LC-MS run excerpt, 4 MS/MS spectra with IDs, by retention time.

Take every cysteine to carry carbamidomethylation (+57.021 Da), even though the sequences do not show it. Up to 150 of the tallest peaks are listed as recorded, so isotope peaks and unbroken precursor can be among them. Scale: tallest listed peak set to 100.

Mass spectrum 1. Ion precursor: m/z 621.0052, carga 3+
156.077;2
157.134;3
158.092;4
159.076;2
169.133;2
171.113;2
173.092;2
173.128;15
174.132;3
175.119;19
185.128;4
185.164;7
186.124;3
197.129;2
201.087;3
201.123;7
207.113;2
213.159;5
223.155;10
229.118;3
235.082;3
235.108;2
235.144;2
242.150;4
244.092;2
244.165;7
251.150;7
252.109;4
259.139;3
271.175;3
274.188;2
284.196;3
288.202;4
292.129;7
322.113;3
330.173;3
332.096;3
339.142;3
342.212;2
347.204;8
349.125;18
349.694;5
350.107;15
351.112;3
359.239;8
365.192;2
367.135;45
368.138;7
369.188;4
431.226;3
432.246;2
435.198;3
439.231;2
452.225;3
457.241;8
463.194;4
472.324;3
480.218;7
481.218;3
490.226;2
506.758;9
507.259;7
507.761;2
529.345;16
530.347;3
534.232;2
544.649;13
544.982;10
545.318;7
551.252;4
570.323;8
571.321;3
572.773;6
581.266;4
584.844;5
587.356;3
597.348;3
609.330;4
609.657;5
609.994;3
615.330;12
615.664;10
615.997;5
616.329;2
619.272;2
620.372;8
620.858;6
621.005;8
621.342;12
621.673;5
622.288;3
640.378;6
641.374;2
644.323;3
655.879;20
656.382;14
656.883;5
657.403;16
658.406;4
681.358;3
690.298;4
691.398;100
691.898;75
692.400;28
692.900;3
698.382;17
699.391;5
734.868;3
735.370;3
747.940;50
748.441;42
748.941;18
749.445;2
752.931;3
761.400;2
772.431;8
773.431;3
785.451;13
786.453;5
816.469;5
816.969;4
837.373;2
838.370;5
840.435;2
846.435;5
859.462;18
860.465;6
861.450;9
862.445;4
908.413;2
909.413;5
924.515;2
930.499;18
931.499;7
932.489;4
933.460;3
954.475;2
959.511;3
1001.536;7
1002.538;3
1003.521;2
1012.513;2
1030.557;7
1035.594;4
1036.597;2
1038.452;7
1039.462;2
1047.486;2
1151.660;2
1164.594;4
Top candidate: DNHIAAAGGIRPVLEATR (0.90)
Intensity explained: 61%
Organism: Ruegeria pomeroyi
Fragment matches: 157.13 int IA-28 | 158.09 y1-17 | 169.13 int PV-28 | 171.11 int GI | 173.09 int AT | 175.12 y1 | 185.13 int IA | 185.16 int VL-28 | 197.13 int PV | 201.09 int EA | 213.16 int VL | 223.16 int HI-28 | 251.15 int HI | 252.11 int NH | 259.14 y2-17 | 330.17 y3-17 | 339.14 a3 | 347.20 y3 | 349.13 b3-18 | 350.11 b3-17 | 351.11 b3-17 13C | 365.19 int NHI | 367.14 b3 | 368.14 b3 13C | 452.23 a4 | 463.19 b4-17 | 480.22 b4 | 481.22 b4 13C | 534.23 b5-17 | 544.65 y16^3+ | 544.98 y16^3+ 13C | 545.32 y16^3+ 13C2 | 551.25 b5 | 584.84 y11^2+ | 615.33 precursor-17^3+ | 615.66 precursor-17^3+ 13C | 616.00 precursor-17^3+ 13C2 | 616.33 precursor-17^3+ 13C3 | 621.01 precursor^3+ | 621.34 precursor^3+ 13C | 621.67 precursor^3+ 13C2 | 655.88 y13^2+ | 656.38 y13^2+ 13C | 656.88 y13^2+ 13C2 | 691.40 y14^2+ | 691.90 y14^2+ 13C | 692.40 y14^2+ 13C2 | 692.90 y14^2+ 13C3 | 747.94 y15^2+ | 748.44 y15^2+ 13C | 748.94 y15^2+ 13C2 | 749.45 y15^2+ 13C3 | 785.45 y7 | 786.45 y7 13C | 816.47 y16^2+ | 816.97 y16^2+ 13C | 1151.66 y11-17

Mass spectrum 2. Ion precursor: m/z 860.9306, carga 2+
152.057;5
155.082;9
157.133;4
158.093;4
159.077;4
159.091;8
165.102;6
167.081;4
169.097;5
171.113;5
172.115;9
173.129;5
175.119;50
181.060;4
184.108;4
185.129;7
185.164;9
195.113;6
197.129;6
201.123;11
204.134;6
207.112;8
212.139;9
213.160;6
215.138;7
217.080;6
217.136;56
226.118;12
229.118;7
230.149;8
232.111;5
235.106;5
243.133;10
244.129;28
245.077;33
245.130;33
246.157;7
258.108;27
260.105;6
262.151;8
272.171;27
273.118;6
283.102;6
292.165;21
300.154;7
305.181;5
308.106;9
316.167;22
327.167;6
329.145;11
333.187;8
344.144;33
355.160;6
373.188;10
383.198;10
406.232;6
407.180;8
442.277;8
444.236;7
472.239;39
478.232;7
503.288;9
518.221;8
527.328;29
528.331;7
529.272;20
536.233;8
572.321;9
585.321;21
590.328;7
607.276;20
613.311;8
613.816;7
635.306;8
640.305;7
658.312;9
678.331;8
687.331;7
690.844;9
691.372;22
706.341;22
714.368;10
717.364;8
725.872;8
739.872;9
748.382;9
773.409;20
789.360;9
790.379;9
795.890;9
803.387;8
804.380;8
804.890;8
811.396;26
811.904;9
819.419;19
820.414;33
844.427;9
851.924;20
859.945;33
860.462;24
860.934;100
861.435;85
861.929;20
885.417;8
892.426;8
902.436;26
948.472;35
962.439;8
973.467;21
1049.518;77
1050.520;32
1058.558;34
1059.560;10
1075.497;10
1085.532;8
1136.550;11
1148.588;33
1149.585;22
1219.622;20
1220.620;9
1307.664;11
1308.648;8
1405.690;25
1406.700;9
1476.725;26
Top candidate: MLAGEAVTQETSGLSAR (0.99)
Intensity explained: 33%
Organism: Ruegeria pomeroyi
Fragment matches: 158.09 y1-17 | 175.12 y1 | 217.14 a2 | 245.13 b2 | 246.16 y2 | 258.11 int AGE | 300.15 int EAV | 316.17 b3 | 329.15 int AGEA | 333.19 y3 | 373.19 b4 | 503.29 y5 | 590.33 y6 | 691.37 y7 | 803.39 y8-17 | 820.41 y8 | 851.92 precursor-18^2+ | 948.47 y9 | 1049.52 y10 | 1050.52 y10 13C | 1148.59 y11 | 1149.59 y11 13C | 1219.62 y12 | 1220.62 y12 13C | 1405.69 y14 | 1406.70 y14 13C | 1476.73 y15

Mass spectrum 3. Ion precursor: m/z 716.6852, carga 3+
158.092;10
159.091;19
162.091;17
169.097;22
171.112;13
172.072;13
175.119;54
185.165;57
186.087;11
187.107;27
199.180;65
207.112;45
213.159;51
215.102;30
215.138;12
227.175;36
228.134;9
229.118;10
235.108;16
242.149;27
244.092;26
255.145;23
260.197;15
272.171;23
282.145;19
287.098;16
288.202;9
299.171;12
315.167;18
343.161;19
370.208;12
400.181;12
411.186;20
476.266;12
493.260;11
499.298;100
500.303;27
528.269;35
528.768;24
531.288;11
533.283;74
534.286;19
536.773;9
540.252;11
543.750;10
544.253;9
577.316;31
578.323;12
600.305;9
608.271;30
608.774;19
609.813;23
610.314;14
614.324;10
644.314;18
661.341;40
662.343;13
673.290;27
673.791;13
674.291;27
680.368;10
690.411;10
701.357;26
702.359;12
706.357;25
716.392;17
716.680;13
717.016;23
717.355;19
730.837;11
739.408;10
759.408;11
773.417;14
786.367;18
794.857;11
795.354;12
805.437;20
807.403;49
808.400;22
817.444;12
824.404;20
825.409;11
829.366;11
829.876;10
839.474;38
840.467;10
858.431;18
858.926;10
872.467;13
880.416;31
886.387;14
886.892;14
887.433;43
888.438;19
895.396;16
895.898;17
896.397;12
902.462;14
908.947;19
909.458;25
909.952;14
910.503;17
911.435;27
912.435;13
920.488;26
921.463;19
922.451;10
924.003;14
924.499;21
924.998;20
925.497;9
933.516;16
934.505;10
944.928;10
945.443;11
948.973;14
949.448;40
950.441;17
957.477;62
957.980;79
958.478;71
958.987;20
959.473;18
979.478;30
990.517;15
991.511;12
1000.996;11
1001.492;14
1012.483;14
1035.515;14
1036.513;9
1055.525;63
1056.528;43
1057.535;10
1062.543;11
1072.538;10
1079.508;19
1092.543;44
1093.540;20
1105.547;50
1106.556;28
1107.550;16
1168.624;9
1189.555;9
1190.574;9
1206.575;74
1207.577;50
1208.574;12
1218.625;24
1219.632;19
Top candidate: FSPTGDRVLYTSYQGGFPR (0.99)
Intensity explained: 23%
Organism: Ruegeria pomeroyi
Fragment matches: 158.09 y1-17 | 175.12 y1 | 207.11 a2 | 235.11 b2 | 255.15 y2-17 | 272.17 y2 | 476.27 y4 | 533.28 y5 | 534.29 y5 13C | 644.31 y6-17 | 661.34 y6 | 662.34 y6 13C | 824.40 y7 | 825.41 y7 13C | 858.43 y15^2+ | 858.93 y15^2+ 13C | 908.95 y16^2+ | 911.44 y8 | 912.44 y8 13C | 948.97 y17-17^2+ | 957.48 y17^2+ | 957.98 y17^2+ 13C | 958.48 y17^2+ 13C2 | 958.99 y17^2+ 13C3 | 1001.00 y18^2+ | 1001.49 y18^2+ 13C | 1012.48 y9

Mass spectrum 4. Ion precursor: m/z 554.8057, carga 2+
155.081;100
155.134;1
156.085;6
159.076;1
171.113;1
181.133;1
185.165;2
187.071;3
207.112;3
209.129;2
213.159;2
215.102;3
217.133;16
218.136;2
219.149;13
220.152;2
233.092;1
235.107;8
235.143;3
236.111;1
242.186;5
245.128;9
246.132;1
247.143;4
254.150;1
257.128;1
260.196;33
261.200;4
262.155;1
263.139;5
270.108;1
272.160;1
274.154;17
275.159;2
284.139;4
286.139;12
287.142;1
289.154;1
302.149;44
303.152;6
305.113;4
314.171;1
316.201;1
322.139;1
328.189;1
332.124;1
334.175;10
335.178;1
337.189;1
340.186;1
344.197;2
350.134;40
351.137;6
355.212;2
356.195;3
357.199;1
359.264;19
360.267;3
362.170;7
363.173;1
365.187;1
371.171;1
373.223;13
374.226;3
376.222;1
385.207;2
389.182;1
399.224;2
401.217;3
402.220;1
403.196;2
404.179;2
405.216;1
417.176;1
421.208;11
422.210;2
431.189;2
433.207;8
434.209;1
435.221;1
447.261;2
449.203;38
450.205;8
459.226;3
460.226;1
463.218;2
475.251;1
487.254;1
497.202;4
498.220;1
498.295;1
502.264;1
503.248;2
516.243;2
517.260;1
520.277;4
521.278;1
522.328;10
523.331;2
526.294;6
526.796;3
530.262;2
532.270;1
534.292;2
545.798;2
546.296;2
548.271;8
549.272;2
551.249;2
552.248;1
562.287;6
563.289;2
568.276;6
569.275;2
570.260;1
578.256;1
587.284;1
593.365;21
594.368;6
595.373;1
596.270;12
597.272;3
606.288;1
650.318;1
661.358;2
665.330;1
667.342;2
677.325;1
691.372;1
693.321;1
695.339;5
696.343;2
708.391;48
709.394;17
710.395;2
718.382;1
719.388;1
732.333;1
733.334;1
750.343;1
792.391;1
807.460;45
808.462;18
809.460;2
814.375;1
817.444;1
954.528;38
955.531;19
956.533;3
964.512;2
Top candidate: GPFVDAYVLK (0.99)
Intensity explained: 84%
Organism: Ruegeria pomeroyi
Fragment matches: 155.08 b2 | 156.09 b2 13C | 159.08 int DA-28 | 185.17 int VL-28 | 187.07 int DA | 207.11 int AY-28 | 213.16 int VL | 215.10 int VD | 217.13 int PF-28 | 218.14 int PF-28 13C | 219.15 int FV-28 | 220.15 int FV-28 13C | 235.11 int AY | 235.14 int YV-28 | 236.11 int AY 13C | 242.19 y2-18 | 245.13 int PF | 246.13 int PF 13C | 247.14 int FV | 260.20 y2 | 261.20 y2 13C | 263.14 int YV | 274.15 a3 | 275.16 a3 13C | 284.14 b3-18 | 286.14 int VDA | 287.14 int VDA 13C | 302.15 b3 | 303.15 b3 13C | 334.18 int AYV | 335.18 int AYV 13C | 344.20 int PFV | 350.13 int DAY | 351.14 int DAY 13C | 359.26 y3 | 360.27 y3 13C | 362.17 int FVD | 363.17 int FVD 13C | 373.22 a4 | 374.23 a4 13C | 376.22 int YVL | 401.22 b4 | 402.22 b4 13C | 433.21 int FVDA | 434.21 int FVDA 13C | 447.26 int AYVL | 449.20 int VDAY | 450.21 int VDAY 13C | 459.23 int PFVD | 460.23 int PFVD 13C | 516.24 b5 | 522.33 y4 | 523.33 y4 13C | 526.29 y9^2+ | 526.80 y9^2+ 13C | 530.26 int PFVDA | 545.80 precursor-18^2+ | 546.30 precursor-18^2+ 13C | 587.28 b6 | 593.37 y5 | 594.37 y5 13C | 595.37 y5 13C2 | 691.37 y6-17 | 693.32 int PFVDAY | 708.39 y6 | 709.39 y6 13C | 710.40 y6 13C2 | 732.33 b7-18 | 733.33 b7-18 13C | 750.34 b7 | 807.46 y7 | 808.46 y7 13C | 809.46 y7 13C2 | 954.53 y8 | 955.53 y8 13C | 956.53 y8 13C2

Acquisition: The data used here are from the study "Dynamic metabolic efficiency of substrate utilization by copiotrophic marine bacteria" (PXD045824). The study covers Alteromonas macleodii and Ruegeria pomeroyi DSS-3. Two copiotrophic marine bacteria, Ruegeria pomeroyi DSS-3 and Alteromonas macleodii MIT1002, were grown in batch culture on glucose, acetate, or both at equal carbon equivalents. Growth, uptake, respiration and gene and protein expression were followed through the growth cycle to understand determinants of bacterial growth and carbon use efficiency. Proteomes of biological triplicates were measured by label-free LC-MS/MS. Experimental condition: strain: DSS-3; material: cells; medium: acetate. Digestion enzyme: trypsin. Spectra from Orbitrap Fusion.